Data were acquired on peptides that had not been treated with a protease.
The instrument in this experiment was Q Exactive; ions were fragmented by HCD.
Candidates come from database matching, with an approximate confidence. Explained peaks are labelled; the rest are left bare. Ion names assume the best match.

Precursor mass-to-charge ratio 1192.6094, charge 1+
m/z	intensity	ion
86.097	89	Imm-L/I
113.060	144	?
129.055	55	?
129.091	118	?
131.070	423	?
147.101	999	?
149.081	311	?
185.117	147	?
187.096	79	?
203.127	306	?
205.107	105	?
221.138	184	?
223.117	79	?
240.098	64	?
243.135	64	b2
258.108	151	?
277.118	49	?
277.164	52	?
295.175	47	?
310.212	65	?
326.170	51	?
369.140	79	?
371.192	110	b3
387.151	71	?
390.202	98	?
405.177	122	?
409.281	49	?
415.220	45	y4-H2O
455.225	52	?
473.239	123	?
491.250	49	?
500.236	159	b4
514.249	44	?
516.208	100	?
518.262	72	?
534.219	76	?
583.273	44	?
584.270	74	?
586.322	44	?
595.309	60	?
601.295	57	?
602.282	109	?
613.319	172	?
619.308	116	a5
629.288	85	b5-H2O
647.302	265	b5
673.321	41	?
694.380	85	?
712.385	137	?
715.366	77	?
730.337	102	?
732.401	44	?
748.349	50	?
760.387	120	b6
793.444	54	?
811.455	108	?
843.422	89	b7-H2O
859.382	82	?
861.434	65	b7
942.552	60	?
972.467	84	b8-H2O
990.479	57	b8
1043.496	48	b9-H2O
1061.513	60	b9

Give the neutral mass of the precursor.
A neutral mass of 1191.602 Da follows from (m/z − 1.00728) × 1.

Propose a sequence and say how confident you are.
IEQEFLTEAL (0.99)

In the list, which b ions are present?
b2, b3, b4, b5, b6, b7, b8 and b9.

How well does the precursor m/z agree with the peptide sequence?
Expected m/z 1192.6096; deviation -0.2 ppm.

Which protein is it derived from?
Ribonucleoside-diphosphate reductase subunit M2 B (RRM2B, Q7LG56), residues 261 to 270; number of other genes with the same peptide: 1.

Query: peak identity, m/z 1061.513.
m/z 1061.513 is assigned as b9, that is, the first 9 residues (IEQEFLTEA), charge 1+.